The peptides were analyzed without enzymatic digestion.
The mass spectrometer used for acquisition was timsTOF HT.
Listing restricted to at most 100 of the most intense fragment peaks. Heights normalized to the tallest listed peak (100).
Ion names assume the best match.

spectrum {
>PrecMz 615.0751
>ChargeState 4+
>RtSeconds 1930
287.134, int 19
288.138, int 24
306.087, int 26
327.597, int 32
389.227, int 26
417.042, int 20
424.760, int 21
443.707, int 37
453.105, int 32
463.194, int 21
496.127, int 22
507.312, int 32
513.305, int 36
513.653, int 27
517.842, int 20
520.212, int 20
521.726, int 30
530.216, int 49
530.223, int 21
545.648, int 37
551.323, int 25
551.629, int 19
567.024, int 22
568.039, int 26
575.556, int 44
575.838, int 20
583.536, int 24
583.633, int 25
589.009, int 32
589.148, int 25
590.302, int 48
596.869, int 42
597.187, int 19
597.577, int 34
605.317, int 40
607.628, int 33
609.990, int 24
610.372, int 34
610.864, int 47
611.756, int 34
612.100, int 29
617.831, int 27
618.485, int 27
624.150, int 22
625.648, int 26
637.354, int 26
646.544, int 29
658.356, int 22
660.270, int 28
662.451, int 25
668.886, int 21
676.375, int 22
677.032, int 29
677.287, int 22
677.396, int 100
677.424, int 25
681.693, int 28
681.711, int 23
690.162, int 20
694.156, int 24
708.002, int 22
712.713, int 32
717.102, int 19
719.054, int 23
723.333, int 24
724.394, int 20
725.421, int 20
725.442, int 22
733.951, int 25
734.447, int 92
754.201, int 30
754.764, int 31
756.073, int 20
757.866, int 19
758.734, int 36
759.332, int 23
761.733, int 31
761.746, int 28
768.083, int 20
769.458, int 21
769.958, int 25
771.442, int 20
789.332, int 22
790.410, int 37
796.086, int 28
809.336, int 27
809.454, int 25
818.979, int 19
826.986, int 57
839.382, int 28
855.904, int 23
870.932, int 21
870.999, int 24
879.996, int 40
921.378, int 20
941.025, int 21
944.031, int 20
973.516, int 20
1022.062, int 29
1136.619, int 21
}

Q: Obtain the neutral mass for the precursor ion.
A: It comes to 2456.271 Da, via (m/z − 1.00728) × 4.

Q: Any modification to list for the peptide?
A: Nope.

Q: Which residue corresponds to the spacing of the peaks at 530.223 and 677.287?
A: Gap 147.064: phenylalanine (F), residue mass 147.068.

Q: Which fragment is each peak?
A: 658.356 (y6), 771.442 (y7 +L), 677.396 (y12^2), 733.951 (y13^2 +L), 769.458 (y14^2 +A), 513.305 (y14^3), 551.323 (y15^3 +N), 1022.062 (y18^2 +DFE), 681.693 (y18^3), 575.556 (y20^4 +QQ), 796.086 (y21^3 +S), 287.134 (b3 +ASQ), 530.223 (b5 +QD), 677.287 (b6 +F), 724.394 (b19^3), 668.886 (y12-NH3^2), 725.421 (y13-NH3^2), 660.270 (b6-NH3), 769.958 (y14^2 iso1)

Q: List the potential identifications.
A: ASQQDFENALNQVKLLKKDPGN, probability 99%